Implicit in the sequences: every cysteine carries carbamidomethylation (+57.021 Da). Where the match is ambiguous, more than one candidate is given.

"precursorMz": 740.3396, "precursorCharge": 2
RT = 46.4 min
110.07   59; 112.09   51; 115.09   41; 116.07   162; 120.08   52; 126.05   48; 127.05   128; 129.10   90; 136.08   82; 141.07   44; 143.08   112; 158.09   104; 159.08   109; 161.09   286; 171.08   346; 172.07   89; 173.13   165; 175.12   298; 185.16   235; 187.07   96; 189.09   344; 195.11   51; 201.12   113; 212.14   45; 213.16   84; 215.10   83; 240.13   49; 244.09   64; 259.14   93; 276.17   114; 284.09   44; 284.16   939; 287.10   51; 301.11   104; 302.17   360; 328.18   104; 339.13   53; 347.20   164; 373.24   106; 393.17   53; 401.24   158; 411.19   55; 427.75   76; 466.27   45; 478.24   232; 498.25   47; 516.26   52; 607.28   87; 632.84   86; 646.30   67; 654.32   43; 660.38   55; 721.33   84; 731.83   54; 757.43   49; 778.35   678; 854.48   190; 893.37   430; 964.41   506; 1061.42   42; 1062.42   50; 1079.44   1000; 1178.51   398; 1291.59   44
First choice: TSLVDADGNEMATR (confident)
Chemical formula: C58H98N18O25S; Matched intensity: 83%; Cleavages seen: 12 of 13; Protein match: BMA-LMN-1, isoform c (Bma-lmn-1, A0A1I9G628); Location: 559-572; Taxon: Brugia malayi
Peaks accounted for:
112.09 immonium R-17
158.09 y1-17
159.08 internal DA-28
161.09 a2
171.08 b2-18
172.07 internal GN
173.13 internal SL-28
175.12 y1
185.16 internal LV-28
187.07 internal DA
189.09 b2
201.12 internal SL
213.16 internal LV
215.10 internal VD
244.09 internal NE
259.14 y2-17
276.17 y2
284.16 b3-18
287.10 internal DGN
301.11 internal GNE
302.17 b3
328.18 internal LVD
347.20 y3
373.24 a4
401.24 b4
478.24 y4
498.25 b5-18
516.26 b5
607.28 y5
646.30 y12^2
721.33 y6
778.35 y7
893.37 y8
964.41 y9
1061.42 y10-18
1062.42 y10-17
1079.44 y10
1178.51 y11
1291.59 y12

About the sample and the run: In terms of species, the sample is from Brugia malayi. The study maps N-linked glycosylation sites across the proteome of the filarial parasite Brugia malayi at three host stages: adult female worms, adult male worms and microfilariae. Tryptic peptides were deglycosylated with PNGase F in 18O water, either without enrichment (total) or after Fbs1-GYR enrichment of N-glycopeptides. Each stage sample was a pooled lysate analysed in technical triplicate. The sample: material: microfilariae; time: microfilariae; treatment: PNGase F deglycosylation in 18O water; extract: total tryptic peptides (no enrichment). Enzyme used for proteolysis: trypsin. The spectra come from Q Exactive, and fragmentation was by HCD.